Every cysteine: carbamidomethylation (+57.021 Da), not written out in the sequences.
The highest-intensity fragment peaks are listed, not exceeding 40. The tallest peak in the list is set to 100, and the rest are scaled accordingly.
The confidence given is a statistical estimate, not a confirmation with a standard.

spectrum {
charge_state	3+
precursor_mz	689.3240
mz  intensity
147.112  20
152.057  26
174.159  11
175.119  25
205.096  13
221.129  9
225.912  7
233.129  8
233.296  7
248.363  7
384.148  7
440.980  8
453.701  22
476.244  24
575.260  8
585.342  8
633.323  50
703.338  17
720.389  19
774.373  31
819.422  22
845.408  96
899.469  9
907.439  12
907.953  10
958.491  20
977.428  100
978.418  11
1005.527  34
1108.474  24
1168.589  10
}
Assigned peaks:
- 175.12: y1 +R
- 703.34: y6
- 774.37: y7 +A
- 845.41: y8 +A
- 958.49: y9 +L
- 453.70: b8++
- 977.43: b9 +A
- 1108.47: b10 +M
- 384.15: b3-NH3
Matches:
  RDESSPYAAMLAAQDVADR, probability 0.90
Mods: none
Calculated mass: 2064.9535 Da
Mass error: -1.6 ppm
Bond coverage: 7 of 18
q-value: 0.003
Protein: Small ribosomal subunit protein uS11 (rps-14, P48150)
Taxon: Caenorhabditis elegans

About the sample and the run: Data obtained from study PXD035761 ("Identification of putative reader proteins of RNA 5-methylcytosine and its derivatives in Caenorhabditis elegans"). Source species: Caenorhabditis elegans. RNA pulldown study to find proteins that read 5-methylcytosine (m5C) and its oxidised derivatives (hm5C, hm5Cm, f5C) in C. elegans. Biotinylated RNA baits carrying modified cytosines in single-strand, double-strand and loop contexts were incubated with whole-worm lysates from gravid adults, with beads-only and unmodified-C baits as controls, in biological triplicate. Sample conditions: material: whole worm lysate, RNA bait pulldown; time: gravid adult; medium: NGM plates with E. coli HB101. enzyme=trypsin. MS/MS acquired on Q Exactive. Peaks come from MaxQuant's processed lists, in which most multiply charged fragments are given as 1+.